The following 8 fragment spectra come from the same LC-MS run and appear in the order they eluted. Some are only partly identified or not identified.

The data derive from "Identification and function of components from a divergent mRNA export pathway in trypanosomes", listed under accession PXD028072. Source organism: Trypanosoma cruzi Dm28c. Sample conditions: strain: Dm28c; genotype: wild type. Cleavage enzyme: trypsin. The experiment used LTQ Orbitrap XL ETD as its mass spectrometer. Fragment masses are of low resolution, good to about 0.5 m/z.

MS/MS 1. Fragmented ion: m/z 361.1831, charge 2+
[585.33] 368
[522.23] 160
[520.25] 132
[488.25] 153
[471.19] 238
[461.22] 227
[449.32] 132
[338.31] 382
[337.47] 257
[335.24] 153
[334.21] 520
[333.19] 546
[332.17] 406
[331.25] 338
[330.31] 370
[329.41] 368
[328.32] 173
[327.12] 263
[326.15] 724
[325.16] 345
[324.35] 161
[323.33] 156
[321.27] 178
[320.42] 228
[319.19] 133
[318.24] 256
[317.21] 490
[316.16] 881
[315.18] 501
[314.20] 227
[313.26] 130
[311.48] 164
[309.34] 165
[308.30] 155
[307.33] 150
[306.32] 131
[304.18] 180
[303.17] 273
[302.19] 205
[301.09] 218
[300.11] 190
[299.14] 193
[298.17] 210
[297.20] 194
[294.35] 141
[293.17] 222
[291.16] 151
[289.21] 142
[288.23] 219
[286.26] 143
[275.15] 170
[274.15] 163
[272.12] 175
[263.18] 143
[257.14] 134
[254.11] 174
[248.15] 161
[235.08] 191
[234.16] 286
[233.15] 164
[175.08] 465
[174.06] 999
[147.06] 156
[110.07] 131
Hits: unidentified

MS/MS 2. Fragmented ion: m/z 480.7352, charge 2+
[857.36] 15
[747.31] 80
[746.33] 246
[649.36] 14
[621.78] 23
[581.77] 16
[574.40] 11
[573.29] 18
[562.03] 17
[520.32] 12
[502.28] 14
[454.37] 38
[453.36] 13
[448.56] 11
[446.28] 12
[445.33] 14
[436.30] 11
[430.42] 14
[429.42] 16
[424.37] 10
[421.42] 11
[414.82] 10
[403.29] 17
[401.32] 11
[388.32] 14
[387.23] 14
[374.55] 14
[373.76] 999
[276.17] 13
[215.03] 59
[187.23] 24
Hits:
1. LTPEDETR: fairly high
Calculated monoisotopic mass: 959.4560 Da
Bond coverage: 1 of 7
Peak assignments:
[857.36] 15 "none"
[747.31] 80 "y6 iso1"
[746.33] 246 "y6"
[649.36] 14 "none"
[621.78] 23 "none"
[581.77] 16 "none"
[574.40] 11 "none"
[573.29] 18 "none"
[562.03] 17 "none"
[520.32] 12 "none"
[502.28] 14 "none"
[454.37] 38 "none"
[453.36] 13 "none"
[448.56] 11 "none"
[446.28] 12 "none"
[445.33] 14 "none"
[436.30] 11 "none"
[430.42] 14 "none"
[429.42] 16 "none"
[424.37] 10 "none"
[421.42] 11 "none"
[414.82] 10 "none"
[403.29] 17 "none"
[401.32] 11 "none"
[388.32] 14 "none"
[387.23] 14 "none"
[374.55] 14 "none"
[373.76] 999 "y6++"
[276.17] 13 "none"
[215.03] 59 "b2"
[187.23] 24 "a2"

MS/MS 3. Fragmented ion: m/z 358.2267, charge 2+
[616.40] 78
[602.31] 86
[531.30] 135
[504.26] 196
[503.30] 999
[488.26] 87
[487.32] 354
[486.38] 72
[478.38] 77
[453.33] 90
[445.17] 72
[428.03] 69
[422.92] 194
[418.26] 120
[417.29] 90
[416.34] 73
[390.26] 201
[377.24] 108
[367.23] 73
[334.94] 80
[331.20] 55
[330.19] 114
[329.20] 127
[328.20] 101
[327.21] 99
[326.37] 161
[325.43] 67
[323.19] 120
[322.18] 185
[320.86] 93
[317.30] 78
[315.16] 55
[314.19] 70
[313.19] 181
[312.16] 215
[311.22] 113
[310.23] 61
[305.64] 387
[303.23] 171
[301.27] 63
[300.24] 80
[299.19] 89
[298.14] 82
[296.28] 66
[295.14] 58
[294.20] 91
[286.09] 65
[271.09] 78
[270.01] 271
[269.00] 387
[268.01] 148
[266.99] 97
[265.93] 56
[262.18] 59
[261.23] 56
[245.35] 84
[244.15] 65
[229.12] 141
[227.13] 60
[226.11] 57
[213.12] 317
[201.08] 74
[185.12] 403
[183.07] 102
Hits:
1. LVISGAR: low
Peak assignments:
[616.40] 78 "none"
[602.31] 86 "y6"
[531.30] 135 "none"
[504.26] 196 "y5 iso1"
[503.30] 999 "y5"
[488.26] 87 "none"
[487.32] 354 "none"
[486.38] 72 "y5-NH3"
[478.38] 77 "none"
[453.33] 90 "none"
[445.17] 72 "none"
[428.03] 69 "none"
[422.92] 194 "none"
[418.26] 120 "none"
[417.29] 90 "none"
[416.34] 73 "none"
[390.26] 201 "y4"
[377.24] 108 "none"
[367.23] 73 "none"
[334.94] 80 "none"
[331.20] 55 "none"
[330.19] 114 "none"
[329.20] 127 "none"
[328.20] 101 "none"
[327.21] 99 "none"
[326.37] 161 "b3"
[325.43] 67 "none"
[323.19] 120 "none"
[322.18] 185 "none"
[320.86] 93 "none"
[317.30] 78 "none"
[315.16] 55 "none"
[314.19] 70 "none"
[313.19] 181 "none"
[312.16] 215 "none"
[311.22] 113 "none"
[310.23] 61 "none"
[305.64] 387 "none"
[303.23] 171 "y3"
[301.27] 63 "none"
[300.24] 80 "none"
[299.19] 89 "none"
[298.14] 82 "none"
[296.28] 66 "none"
[295.14] 58 "none"
[294.20] 91 "none"
[286.09] 65 "none"
[271.09] 78 "none"
[270.01] 271 "none"
[269.00] 387 "none"
[268.01] 148 "none"
[266.99] 97 "none"
[265.93] 56 "none"
[262.18] 59 "none"
[261.23] 56 "none"
[245.35] 84 "none"
[244.15] 65 "none"
[229.12] 141 "none"
[227.13] 60 "none"
[226.11] 57 "none"
[213.12] 317 "b2"
[201.08] 74 "none"
[185.12] 403 "a2"
[183.07] 102 "none"

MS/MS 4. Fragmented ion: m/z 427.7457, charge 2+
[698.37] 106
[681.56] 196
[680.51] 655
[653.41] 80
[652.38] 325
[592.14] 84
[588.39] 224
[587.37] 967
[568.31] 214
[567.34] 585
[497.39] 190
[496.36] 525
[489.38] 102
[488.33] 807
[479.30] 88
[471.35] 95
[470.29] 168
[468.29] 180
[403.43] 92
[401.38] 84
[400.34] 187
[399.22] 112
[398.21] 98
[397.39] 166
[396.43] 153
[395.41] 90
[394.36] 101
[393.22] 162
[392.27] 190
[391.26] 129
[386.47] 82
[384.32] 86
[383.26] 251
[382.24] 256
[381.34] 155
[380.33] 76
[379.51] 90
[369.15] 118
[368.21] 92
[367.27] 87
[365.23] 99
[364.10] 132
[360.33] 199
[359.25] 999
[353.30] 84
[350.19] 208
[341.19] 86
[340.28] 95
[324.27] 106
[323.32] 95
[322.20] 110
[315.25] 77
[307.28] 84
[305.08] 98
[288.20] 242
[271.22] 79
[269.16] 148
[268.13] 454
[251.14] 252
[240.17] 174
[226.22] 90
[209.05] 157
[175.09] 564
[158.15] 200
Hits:
1. [-17.0265]-QRVEALR: fairly high
Calculated monoisotopic mass: 853.4770 Da
Bond coverage: 5 of 6
Peak assignments:
[698.37] 106 "none"
[681.56] 196 "b6 iso1"
[680.51] 655 "b6"
[653.41] 80 "none"
[652.38] 325 "none"
[592.14] 84 "none"
[588.39] 224 "y5 iso1"
[587.37] 967 "y5"
[568.31] 214 "b5 iso1"
[567.34] 585 "b5"
[497.39] 190 "b4 iso1"
[496.36] 525 "b4"
[489.38] 102 "y4 iso1"
[488.33] 807 "y4"
[479.30] 88 "none"
[471.35] 95 "none"
[470.29] 168 "y4-H2O"
[468.29] 180 "none"
[403.43] 92 "none"
[401.38] 84 "none"
[400.34] 187 "none"
[399.22] 112 "none"
[398.21] 98 "none"
[397.39] 166 "none"
[396.43] 153 "none"
[395.41] 90 "none"
[394.36] 101 "none"
[393.22] 162 "none"
[392.27] 190 "none"
[391.26] 129 "none"
[386.47] 82 "none"
[384.32] 86 "none"
[383.26] 251 "none"
[382.24] 256 "none"
[381.34] 155 "none"
[380.33] 76 "none"
[379.51] 90 "none"
[369.15] 118 "none"
[368.21] 92 "none"
[367.27] 87 "b3"
[365.23] 99 "none"
[364.10] 132 "none"
[360.33] 199 "y3 iso1"
[359.25] 999 "y3"
[353.30] 84 "none"
[350.19] 208 "b3-NH3"
[341.19] 86 "none"
[340.28] 95 "none"
[324.27] 106 "none"
[323.32] 95 "none"
[322.20] 110 "none"
[315.25] 77 "none"
[307.28] 84 "none"
[305.08] 98 "none"
[288.20] 242 "y2"
[271.22] 79 "y2-NH3"
[269.16] 148 "none"
[268.13] 454 "b2"
[251.14] 252 "b2-NH3"
[240.17] 174 "a2"
[226.22] 90 "none"
[209.05] 157 "none"
[175.09] 564 "y1"
[158.15] 200 "y1-NH3"

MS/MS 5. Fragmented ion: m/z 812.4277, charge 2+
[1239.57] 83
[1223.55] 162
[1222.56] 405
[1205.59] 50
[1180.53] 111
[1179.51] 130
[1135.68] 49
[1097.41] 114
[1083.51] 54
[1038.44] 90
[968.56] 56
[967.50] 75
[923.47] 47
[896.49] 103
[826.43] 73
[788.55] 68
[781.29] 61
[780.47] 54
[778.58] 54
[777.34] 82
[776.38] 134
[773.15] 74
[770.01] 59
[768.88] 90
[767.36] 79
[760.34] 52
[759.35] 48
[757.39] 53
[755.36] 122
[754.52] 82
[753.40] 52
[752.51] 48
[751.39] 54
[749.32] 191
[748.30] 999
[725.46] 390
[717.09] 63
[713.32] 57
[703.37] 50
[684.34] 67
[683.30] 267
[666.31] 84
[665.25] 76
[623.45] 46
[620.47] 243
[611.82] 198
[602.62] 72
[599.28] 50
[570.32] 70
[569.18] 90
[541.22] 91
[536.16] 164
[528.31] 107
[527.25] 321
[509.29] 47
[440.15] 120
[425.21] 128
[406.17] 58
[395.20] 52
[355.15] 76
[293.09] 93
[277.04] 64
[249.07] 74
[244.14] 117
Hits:
1. SSPLPSAATERPASPR: fairly high
Calculated monoisotopic mass: 1622.8376 Da
Bond coverage: 5 of 15
Peak assignments:
[1239.57] 83 "y12"
[1223.55] 162 "y12-NH3 iso1"
[1222.56] 405 "y12-NH3"
[1205.59] 50 "none"
[1180.53] 111 "none"
[1179.51] 130 "none"
[1135.68] 49 "none"
[1097.41] 114 "b11"
[1083.51] 54 "none"
[1038.44] 90 "y10-NH3"
[968.56] 56 "y9-NH3 iso1"
[967.50] 75 "y9-NH3"
[923.47] 47 "b10-H2O"
[896.49] 103 "y8-NH3"
[826.43] 73 "none"
[788.55] 68 "none"
[781.29] 61 "none"
[780.47] 54 "none"
[778.58] 54 "none"
[777.34] 82 "none"
[776.38] 134 "none"
[773.15] 74 "none"
[770.01] 59 "none"
[768.88] 90 "y15++"
[767.36] 79 "none"
[760.34] 52 "none"
[759.35] 48 "none"
[757.39] 53 "none"
[755.36] 122 "none"
[754.52] 82 "none"
[753.40] 52 "none"
[752.51] 48 "none"
[751.39] 54 "none"
[749.32] 191 "none"
[748.30] 999 "none"
[725.46] 390 "y14++ or b15++"
[717.09] 63 "none"
[713.32] 57 "none"
[703.37] 50 "none"
[684.34] 67 "y6 iso1"
[683.30] 267 "y6"
[666.31] 84 "y6-NH3"
[665.25] 76 "y6-H2O"
[623.45] 46 "none"
[620.47] 243 "y12++"
[611.82] 198 "none"
[602.62] 72 "none"
[599.28] 50 "none"
[570.32] 70 "none"
[569.18] 90 "b6"
[541.22] 91 "a6"
[536.16] 164 "none"
[528.31] 107 "y5 iso1"
[527.25] 321 "y5"
[509.29] 47 "y5-H2O"
[440.15] 120 "none"
[425.21] 128 "none"
[406.17] 58 "none"
[395.20] 52 "none"
[355.15] 76 "none"
[293.09] 93 "none"
[277.04] 64 "none"
[249.07] 74 "none"
[244.14] 117 "a3"

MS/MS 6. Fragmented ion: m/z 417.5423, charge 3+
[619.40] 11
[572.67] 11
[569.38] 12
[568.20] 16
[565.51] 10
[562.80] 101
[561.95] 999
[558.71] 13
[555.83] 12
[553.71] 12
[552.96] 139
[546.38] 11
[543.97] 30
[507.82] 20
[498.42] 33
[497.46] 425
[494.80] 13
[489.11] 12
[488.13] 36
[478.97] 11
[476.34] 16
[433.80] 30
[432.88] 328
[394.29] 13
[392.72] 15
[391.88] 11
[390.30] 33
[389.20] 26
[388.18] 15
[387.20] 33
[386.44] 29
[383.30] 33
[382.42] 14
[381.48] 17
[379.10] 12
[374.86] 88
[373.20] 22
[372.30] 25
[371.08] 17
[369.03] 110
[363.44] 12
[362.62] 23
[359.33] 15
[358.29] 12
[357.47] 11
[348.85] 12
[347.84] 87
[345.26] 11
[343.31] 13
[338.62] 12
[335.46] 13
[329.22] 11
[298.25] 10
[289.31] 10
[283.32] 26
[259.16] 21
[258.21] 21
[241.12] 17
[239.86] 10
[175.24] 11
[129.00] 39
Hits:
1. GAEEGLESFRR: fairly high
Calculated monoisotopic mass: 1249.6051 Da
Bond coverage: 4 of 10
Peak assignments:
[619.40] 11 "none"
[572.67] 11 "none"
[569.38] 12 "none"
[568.20] 16 "none"
[565.51] 10 "none"
[562.80] 101 "none"
[561.95] 999 "y9++"
[558.71] 13 "none"
[555.83] 12 "none"
[553.71] 12 "none"
[552.96] 139 "y9-H2O++"
[546.38] 11 "none"
[543.97] 30 "none"
[507.82] 20 "none"
[498.42] 33 "none"
[497.46] 425 "y8++"
[494.80] 13 "none"
[489.11] 12 "none"
[488.13] 36 "none"
[478.97] 11 "none"
[476.34] 16 "none"
[433.80] 30 "none"
[432.88] 328 "y7++"
[394.29] 13 "none"
[392.72] 15 "none"
[391.88] 11 "none"
[390.30] 33 "none"
[389.20] 26 "none"
[388.18] 15 "none"
[387.20] 33 "none"
[386.44] 29 "none"
[383.30] 33 "none"
[382.42] 14 "none"
[381.48] 17 "none"
[379.10] 12 "none"
[374.86] 88 "y9+++"
[373.20] 22 "none"
[372.30] 25 "none"
[371.08] 17 "none"
[369.03] 110 "b4-H2O or y9-H2O+++"
[363.44] 12 "none"
[362.62] 23 "none"
[359.33] 15 "none"
[358.29] 12 "none"
[357.47] 11 "none"
[348.85] 12 "none"
[347.84] 87 "y5++"
[345.26] 11 "none"
[343.31] 13 "none"
[338.62] 12 "none"
[335.46] 13 "none"
[329.22] 11 "none"
[298.25] 10 "none"
[289.31] 10 "none"
[283.32] 26 "none"
[259.16] 21 "none"
[258.21] 21 "b3"
[241.12] 17 "none"
[239.86] 10 "none"
[175.24] 11 "none"
[129.00] 39 "b2"

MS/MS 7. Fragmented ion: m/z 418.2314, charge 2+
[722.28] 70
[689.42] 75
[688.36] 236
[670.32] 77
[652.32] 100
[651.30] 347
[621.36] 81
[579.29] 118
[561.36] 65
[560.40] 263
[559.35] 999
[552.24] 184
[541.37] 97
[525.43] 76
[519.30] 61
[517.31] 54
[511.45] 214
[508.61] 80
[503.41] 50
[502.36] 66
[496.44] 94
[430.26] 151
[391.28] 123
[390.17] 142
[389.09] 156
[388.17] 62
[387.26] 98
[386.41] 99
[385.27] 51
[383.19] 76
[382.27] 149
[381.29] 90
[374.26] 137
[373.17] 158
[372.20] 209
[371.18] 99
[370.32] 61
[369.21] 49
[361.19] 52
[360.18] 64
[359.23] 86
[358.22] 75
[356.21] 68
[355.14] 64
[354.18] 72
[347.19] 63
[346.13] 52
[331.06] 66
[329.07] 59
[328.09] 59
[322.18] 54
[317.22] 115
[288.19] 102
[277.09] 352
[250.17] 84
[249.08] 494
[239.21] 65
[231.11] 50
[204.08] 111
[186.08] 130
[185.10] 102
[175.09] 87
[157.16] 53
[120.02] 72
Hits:
1. FEELLGK: high
Calculated monoisotopic mass: 834.4487 Da
Bond coverage: 5 of 6
Peak assignments:
[722.28] 70 "none"
[689.42] 75 "none"
[688.36] 236 "y6"
[670.32] 77 "y6-H2O"
[652.32] 100 "none"
[651.30] 347 "none"
[621.36] 81 "none"
[579.29] 118 "none"
[561.36] 65 "none"
[560.40] 263 "y5 iso1"
[559.35] 999 "y5"
[552.24] 184 "none"
[541.37] 97 "none"
[525.43] 76 "none"
[519.30] 61 "b4"
[517.31] 54 "none"
[511.45] 214 "none"
[508.61] 80 "none"
[503.41] 50 "none"
[502.36] 66 "none"
[496.44] 94 "none"
[430.26] 151 "y4"
[391.28] 123 "none"
[390.17] 142 "none"
[389.09] 156 "none"
[388.17] 62 "none"
[387.26] 98 "none"
[386.41] 99 "none"
[385.27] 51 "none"
[383.19] 76 "none"
[382.27] 149 "none"
[381.29] 90 "none"
[374.26] 137 "none"
[373.17] 158 "none"
[372.20] 209 "none"
[371.18] 99 "none"
[370.32] 61 "none"
[369.21] 49 "none"
[361.19] 52 "none"
[360.18] 64 "none"
[359.23] 86 "none"
[358.22] 75 "none"
[356.21] 68 "none"
[355.14] 64 "none"
[354.18] 72 "none"
[347.19] 63 "none"
[346.13] 52 "none"
[331.06] 66 "none"
[329.07] 59 "none"
[328.09] 59 "none"
[322.18] 54 "none"
[317.22] 115 "y3"
[288.19] 102 "none"
[277.09] 352 "b2"
[250.17] 84 "none"
[249.08] 494 "a2"
[239.21] 65 "none"
[231.11] 50 "none"
[204.08] 111 "y2"
[186.08] 130 "y2-H2O"
[185.10] 102 "none"
[175.09] 87 "none"
[157.16] 53 "none"
[120.02] 72 "none"

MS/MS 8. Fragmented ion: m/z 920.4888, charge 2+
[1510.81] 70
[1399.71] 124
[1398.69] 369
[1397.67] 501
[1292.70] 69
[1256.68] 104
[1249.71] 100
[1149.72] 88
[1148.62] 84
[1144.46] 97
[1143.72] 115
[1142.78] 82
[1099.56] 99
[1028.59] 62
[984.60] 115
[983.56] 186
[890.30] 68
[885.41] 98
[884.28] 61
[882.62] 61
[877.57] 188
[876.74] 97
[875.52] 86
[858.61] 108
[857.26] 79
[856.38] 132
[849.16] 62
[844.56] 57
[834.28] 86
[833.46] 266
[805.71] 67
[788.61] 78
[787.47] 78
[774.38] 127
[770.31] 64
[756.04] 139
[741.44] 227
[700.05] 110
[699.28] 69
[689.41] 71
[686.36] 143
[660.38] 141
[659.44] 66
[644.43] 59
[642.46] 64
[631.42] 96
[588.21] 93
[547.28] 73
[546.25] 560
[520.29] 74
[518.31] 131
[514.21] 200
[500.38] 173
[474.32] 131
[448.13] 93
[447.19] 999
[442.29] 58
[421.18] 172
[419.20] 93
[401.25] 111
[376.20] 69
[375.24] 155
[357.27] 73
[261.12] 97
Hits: no peptide assigned